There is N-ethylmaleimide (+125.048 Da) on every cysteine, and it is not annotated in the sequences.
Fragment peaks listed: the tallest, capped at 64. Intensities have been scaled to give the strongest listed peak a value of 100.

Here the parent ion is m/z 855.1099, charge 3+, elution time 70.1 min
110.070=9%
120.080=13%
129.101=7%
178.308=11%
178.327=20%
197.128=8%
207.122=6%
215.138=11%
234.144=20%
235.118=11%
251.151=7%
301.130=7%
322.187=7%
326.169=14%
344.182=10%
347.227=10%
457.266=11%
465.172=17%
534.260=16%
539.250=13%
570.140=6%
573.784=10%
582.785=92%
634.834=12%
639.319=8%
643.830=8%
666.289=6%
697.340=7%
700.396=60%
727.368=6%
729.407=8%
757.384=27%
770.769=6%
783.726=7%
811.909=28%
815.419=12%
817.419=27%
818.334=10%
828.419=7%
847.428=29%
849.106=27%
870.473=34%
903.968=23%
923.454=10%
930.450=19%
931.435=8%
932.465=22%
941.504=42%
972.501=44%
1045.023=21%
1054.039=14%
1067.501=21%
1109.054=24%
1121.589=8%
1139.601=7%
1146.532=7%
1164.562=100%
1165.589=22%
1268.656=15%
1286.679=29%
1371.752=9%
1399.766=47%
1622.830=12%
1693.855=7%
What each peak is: y2 +SK (234.144); y3 +L (347.227); y6 +PQQ (700.396); y7 +D (815.419); y8 +D (930.450); y9 +H (1067.501); y9++ (534.260); y10 +P (1164.562); y10++ (582.785); y11++ +L (639.319); y14 +PTF (1622.830); y14++ (811.909); y15 +A (1693.855); y15++ (847.428); y16++ +L (903.968); y17++ +H (972.501); y18++ +Y (1054.039); y20+++ +EL (783.726); y21+++ +T (817.419); b2 +IT (215.138); b3 +E (344.182); b4 +L (457.266); b6 +YH (757.384); b7 +L (870.473); b8 +A (941.504); b10 +PT (1139.601); b11 +F (1286.679); b11++ (643.830); b12 +L (1399.766); b16++ (932.465); b18++ +PQ (1045.023); b19++ +Q (1109.054); b20++ +L (1165.589); y1-H2O (129.101); y10-H2O (1146.532); y10-H2O++ (573.784); b2-H2O (197.128); b3-H2O (326.169); b10-H2O (1121.589); b11-H2O (1268.656); b11-H2O++ (634.834); b16-H2O++ (923.454); parent-H2O+++ (849.106); int. PH-CO (207.122); int. PH (235.118); int. HL (251.151); int. YH (301.130); int. HLA (322.187); int. PHDD (465.172); Imm-H (110.070); Imm-F (120.080)
Putative peptide: ITELYHLAPTFLPHDDPQQLSK, 99%
PTMs: none | Monoisotopic mass: 2562.3118 Da | Precursor error: -1.5 ppm | Share of listed intensity explained: 90% | Cleavages seen: 18 of 21 | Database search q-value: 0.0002 | Precursor neutral mass: 2562.308 Da | Order not shown by the fragments: P9-T10, P17-Q18, S21-K22

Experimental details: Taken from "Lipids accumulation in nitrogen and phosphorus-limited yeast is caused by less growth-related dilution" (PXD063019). Organisms in this study: Yarrowia lipolytica and Rhodotorula toruloides. The sample: strain: IFO0880; material: cells; method: label-free data-dependent acquisition, Orbitrap Fusion Lumos. Enzymatic digestion was performed using trypsin. Fragmentation by HCD.